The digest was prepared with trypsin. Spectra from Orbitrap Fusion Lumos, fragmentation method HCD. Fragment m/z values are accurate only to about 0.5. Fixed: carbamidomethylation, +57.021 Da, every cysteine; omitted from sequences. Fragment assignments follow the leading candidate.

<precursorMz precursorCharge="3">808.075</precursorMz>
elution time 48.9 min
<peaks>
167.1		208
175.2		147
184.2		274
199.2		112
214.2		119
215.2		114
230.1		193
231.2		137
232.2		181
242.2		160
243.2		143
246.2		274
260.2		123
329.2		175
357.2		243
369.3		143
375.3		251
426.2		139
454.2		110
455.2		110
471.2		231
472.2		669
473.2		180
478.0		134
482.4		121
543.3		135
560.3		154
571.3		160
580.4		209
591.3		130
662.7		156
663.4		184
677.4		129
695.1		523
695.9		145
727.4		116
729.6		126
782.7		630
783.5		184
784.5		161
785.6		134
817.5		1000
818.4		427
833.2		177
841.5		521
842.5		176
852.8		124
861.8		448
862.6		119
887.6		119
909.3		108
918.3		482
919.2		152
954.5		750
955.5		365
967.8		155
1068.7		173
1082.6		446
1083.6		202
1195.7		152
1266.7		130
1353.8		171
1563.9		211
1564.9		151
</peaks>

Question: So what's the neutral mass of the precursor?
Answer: The expression (m/z − 1.00728) × 3 evaluates to 2421.203 Da.

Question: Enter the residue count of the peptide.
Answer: Number of residues: 22.

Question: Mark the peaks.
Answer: y1 +R 175.2; y2 +A 246.2; y3 +E 375.3; y5 +TD 591.3; y7 +PE 817.5; y8 +H 954.5; y8++ 478.0; y9 +K 1082.6; y10 +L 1195.7; y11 +A 1266.7; y12 +S 1353.8; y12++ 677.4; y14 +PL 1563.9; y14++ 782.7; y15++ +T 833.2; y16++ +G 861.8; y17++ +L 918.3; y18++ +V 967.8; b2 +QM 260.2; b2-H2O 242.2; b4-H2O 471.2; b4-NH3 472.2; b5-NH3 571.3; b8-H2O 841.5; a2 232.2; a5 560.3; b3-NH3 or y3-H2O 357.2; b4-NH3 M+1 473.2; y7 M+1 818.4; b8-H2O M+1 842.5; y8 M+1 955.5; y9 M+1 1083.6; y14 M+1 1564.9

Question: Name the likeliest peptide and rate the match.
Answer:
1. QMNDVLGTPLSALKHPETDEAR (prob. 99%)

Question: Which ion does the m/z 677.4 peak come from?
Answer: The ion at m/z 677.4 is y12++, corresponding to the last 12 residues (SALKHPETDEAR), charge 2+.

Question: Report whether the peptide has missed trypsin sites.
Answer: Cleavage was missed after K14, for a total of 1.

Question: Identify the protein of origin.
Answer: Reiske iron-sulfur protein, mitochondrial (Tb09.211.4700, Q38D40), residues 203 to 224.